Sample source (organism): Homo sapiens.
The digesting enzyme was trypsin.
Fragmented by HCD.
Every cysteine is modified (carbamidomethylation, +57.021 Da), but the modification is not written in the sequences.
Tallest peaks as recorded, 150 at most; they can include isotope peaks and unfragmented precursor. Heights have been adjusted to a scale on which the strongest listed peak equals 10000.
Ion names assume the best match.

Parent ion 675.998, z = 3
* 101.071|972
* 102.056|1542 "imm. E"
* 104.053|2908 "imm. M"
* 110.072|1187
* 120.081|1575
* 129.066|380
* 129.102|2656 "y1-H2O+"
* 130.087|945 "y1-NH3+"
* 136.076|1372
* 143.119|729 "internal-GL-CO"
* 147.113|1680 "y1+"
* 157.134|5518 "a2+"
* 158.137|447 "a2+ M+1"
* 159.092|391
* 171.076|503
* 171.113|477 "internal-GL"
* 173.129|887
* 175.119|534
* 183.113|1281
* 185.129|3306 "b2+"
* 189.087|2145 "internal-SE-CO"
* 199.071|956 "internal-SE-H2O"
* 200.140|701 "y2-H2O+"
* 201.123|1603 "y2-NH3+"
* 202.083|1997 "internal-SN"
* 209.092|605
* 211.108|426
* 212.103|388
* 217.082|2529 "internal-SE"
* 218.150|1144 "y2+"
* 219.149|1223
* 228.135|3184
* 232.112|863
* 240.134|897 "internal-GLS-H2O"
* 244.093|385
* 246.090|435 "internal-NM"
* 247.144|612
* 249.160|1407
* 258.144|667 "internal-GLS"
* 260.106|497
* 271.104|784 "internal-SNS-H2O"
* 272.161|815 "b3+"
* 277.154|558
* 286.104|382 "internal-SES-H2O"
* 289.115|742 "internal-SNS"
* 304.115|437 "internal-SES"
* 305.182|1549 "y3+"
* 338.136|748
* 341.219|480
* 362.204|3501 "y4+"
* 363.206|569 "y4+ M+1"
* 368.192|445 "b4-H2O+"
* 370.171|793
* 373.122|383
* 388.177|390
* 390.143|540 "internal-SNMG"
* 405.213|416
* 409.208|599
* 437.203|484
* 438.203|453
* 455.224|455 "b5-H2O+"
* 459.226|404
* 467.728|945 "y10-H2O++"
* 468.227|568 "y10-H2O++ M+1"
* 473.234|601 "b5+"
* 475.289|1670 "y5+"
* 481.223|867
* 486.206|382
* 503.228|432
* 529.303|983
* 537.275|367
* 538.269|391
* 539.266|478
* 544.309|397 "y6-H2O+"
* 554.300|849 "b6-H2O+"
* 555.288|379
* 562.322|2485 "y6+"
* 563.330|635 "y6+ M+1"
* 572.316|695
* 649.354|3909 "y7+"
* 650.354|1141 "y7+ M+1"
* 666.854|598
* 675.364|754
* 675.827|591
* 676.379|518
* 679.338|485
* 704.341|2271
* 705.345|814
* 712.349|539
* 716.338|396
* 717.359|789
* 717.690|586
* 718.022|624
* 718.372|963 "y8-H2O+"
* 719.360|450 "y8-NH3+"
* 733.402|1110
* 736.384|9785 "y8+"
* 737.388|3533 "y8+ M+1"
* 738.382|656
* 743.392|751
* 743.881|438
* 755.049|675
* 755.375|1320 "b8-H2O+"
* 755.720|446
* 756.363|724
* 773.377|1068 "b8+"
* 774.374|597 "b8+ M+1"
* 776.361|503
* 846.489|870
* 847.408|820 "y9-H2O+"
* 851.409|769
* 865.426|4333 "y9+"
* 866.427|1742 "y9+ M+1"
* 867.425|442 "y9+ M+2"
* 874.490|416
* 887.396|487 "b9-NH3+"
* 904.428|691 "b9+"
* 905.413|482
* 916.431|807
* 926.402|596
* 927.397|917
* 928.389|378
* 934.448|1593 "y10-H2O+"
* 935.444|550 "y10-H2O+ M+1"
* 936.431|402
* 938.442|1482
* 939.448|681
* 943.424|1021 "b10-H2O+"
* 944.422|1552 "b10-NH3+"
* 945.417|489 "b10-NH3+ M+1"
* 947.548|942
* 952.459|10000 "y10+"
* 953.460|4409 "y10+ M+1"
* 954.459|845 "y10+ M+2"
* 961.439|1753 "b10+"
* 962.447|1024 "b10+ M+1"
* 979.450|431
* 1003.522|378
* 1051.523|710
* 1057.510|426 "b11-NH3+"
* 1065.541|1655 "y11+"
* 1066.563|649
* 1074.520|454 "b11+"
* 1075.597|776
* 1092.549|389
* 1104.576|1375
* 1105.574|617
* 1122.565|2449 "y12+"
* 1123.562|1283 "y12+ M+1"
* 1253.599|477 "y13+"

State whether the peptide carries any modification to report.
No, there is none to report.

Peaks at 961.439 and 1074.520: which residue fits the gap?
The gap comes to 113.081. The residue that fits is leucine or isoleucine (L/I), residue mass 113.084.

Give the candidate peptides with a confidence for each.
ALSNSVSNMGLSESSSLGSAK
Confidence in the match: very strong, 99%